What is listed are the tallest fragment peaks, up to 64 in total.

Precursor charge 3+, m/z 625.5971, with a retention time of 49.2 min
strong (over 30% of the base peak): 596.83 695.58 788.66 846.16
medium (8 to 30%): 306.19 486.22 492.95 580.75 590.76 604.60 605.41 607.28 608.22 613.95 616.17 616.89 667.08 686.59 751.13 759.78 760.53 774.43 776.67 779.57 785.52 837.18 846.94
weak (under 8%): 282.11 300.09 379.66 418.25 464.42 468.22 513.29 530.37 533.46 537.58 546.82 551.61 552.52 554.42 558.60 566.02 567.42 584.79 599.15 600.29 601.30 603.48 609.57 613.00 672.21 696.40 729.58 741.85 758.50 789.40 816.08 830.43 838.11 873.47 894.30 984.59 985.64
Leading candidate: SPDGEGTATWDHWEMR (confident)
Mods: none
Molecular formula: C80H111N23O28S
Calculated monoisotopic mass: 1873.7690 Da
Precursor error: +0.3 ppm
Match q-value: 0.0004
Neutral mass: 1873.769 Da
Residues the ladder does not order: T7-A8, T9-W10, H12-E14, M15-R16
Interpreted peaks: 306.19 (y2+) | 758.50 (y5+) | 873.47 (y6+) | 580.75 (y8++) | 667.08 (y10++) | 695.58 (y11++) | 759.78 (y12++) | 788.66 (y13++) | 846.16 (y14++) | 596.83 (y15+++) | 300.09 (b3+) | 486.22 (b5+) | 785.52 (b14++) | 607.28 (y9-H2O++) | 779.57 (y13-H2O++) | 282.11 (b3-H2O+) | 468.22 (b5-H2O+) | 492.95 (b10-H2O++) | 616.17 (y9++ or a7+)

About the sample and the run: Sample conditions: run type: fraction series; organism: Methanosaeta and Candidatus Velamenicoccus archaeovorus (enrichment culture); material: cells; medium: methanogenic medium with limonene as carbon source; fraction: gel slice 10. Digestion of the proteins employed trypsin. Spectra were recorded on LTQ Orbitrap Velos using CID fragmentation. Fragment masses are of low resolution, good to about 0.5 m/z.